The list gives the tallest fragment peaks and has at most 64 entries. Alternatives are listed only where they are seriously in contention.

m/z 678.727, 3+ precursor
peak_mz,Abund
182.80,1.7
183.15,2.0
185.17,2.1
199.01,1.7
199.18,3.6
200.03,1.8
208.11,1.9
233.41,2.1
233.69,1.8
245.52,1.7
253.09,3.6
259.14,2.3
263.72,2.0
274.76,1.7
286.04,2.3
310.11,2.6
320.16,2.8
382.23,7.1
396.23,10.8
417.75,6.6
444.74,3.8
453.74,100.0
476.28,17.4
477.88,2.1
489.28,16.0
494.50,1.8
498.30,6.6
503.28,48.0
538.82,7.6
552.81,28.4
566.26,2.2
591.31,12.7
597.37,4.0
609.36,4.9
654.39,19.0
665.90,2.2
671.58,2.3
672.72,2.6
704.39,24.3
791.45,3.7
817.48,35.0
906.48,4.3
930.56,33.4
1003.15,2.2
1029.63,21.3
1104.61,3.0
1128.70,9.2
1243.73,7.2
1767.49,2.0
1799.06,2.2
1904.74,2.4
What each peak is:
mz,ion
476.28,y4
591.31,y5 +D
704.39,y6 +L
817.48,y7 +L
930.56,y8 +I
1029.63,y9 +V
1128.70,y10 +V
1243.73,y11 +D
498.30,b4
597.37,b5 +V
654.39,b6 +G
791.45,b7 +H
396.23,b7(2+)
906.48,b8 +D
453.74,b8(2+)
503.28,b9(2+) +V
1104.61,b10 +V
552.81,b10(2+)
609.36,b11(2+) +I
665.90,b12(2+) +L
259.14,y2-NH3
444.74,b8-H2O(2+)
672.72,p-H2O(3+)
253.09,HD internal
310.11,GHD internal
Potential peptides:
1. RLVEVGHDVVILLDSITR (0.99)
Backbone bonds with an ion: 11 of 17 | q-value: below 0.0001 | Protein match: Transcription termination factor Rho (rho, Q8KFQ8) | Organism: Chlorobaculum tepidum | Precursor neutral mass: 2033.159 Da

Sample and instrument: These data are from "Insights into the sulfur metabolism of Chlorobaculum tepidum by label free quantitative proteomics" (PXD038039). Sampled organism(s): Chlorobaculum tepidum TLS. Experimental condition: material: whole cell lysate; time: 40 hours post incubation. Enzyme used for proteolysis: trypsin. The method of fragmentation was HCD.